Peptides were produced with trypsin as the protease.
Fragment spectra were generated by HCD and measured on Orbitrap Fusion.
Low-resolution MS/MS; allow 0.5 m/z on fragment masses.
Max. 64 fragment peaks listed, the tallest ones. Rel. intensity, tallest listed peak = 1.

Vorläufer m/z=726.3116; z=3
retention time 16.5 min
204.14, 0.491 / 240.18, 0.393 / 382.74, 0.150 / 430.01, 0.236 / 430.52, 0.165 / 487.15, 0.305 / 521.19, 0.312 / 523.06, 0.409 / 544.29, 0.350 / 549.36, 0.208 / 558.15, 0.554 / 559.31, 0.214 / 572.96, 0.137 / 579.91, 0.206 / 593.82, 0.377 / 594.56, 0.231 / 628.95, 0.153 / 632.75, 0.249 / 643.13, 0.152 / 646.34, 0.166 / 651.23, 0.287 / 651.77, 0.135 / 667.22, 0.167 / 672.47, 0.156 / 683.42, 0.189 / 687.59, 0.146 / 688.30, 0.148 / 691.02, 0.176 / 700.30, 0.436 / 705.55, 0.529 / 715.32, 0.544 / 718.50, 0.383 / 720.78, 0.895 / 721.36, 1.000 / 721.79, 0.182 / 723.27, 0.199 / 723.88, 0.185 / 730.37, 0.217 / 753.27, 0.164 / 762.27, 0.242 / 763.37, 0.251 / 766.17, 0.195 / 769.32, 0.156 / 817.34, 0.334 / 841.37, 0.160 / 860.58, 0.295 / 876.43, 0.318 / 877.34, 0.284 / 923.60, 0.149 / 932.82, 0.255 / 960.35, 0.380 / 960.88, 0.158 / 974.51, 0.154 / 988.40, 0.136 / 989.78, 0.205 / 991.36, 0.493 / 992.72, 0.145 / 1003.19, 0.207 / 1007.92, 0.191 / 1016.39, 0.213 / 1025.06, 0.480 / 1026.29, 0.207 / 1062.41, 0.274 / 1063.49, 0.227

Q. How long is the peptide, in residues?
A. The peptide has 23 residues.

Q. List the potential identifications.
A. KEGDGGKGEGEAADNGGGEEEGK
Assignment confidence: high, 99%

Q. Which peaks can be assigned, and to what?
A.
ion	m/z
y2	204.14
b2-H2O	240.18
b5	487.15
b11²⁺	523.06
b6	544.29
b12-H2O²⁺	549.36
b13²⁺	593.82
b14²⁺ or y14-H2O²⁺	651.23
b7	672.47
y7-NH3	688.30
y16²⁺	753.27
y8	762.27
y17²⁺	817.34
b9-NH3	841.37
y9	876.43
y21²⁺	960.35
y10	991.36
y22²⁺	1025.06
y11	1062.41
y11 iso1	1063.49

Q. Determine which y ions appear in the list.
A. y2, y8, y9, y10, y11, y16, y17, y21 and y22.